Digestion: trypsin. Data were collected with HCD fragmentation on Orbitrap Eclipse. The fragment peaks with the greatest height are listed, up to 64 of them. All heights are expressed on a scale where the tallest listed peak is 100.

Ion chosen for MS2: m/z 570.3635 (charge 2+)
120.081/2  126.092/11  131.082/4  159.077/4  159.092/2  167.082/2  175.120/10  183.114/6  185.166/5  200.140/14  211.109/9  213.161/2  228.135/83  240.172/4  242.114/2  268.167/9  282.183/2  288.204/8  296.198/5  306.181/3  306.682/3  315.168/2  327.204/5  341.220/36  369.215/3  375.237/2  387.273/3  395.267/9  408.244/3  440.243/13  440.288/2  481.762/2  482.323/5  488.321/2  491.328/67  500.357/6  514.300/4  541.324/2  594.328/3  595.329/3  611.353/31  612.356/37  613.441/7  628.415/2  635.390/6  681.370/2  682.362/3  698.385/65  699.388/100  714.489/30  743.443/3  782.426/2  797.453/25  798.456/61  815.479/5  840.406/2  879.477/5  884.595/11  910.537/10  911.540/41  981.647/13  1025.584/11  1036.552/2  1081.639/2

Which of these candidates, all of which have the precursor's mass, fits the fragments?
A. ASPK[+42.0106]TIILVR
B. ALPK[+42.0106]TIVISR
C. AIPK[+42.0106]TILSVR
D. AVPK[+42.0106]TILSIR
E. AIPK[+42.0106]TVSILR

A

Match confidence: secure, 98%
Peak labels:
- 228.135: a3
- 491.328: y8^2+
- 714.489: y6
- 981.647: y8
- 126.092: Imm-K(ac)-17
- 884.595: y7
- 175.120: y1
- 613.441: y5
- 500.357: y4
- 482.323: y8-18^2+
- 159.077: b2
- 131.082: a2
- 387.273: y3
- 369.215: int. PK[+42.0106]T